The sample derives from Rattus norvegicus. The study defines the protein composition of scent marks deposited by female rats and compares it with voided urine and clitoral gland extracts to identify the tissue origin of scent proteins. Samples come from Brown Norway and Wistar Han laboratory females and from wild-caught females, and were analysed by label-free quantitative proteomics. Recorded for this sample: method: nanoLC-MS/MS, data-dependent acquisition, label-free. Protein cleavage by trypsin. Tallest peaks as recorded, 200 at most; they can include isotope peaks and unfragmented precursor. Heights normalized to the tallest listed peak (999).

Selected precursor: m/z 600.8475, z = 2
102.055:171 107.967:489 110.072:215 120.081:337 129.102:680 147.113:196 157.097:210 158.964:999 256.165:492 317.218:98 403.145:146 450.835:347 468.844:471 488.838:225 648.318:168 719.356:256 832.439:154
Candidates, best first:
1. GVVIIASEDAVK - 99%
Share of listed intensity explained: 45%
Protein match: 3-ketoacyl-CoA thiolase, mitochondrial (Acaa2, P13437)
Observed mass: 1199.680 Da
Order not fixed by the main ion series: G1-V2, S7-D9, A10-V11
Assigned peaks:
- 102.06: imm. E
- 129.10: a2
- 147.11: y1
- 157.10: b2
- 256.17: b3
- 317.22: y3
- 403.15: int ASED
- 648.32: y6
- 719.36: y7
- 832.44: y8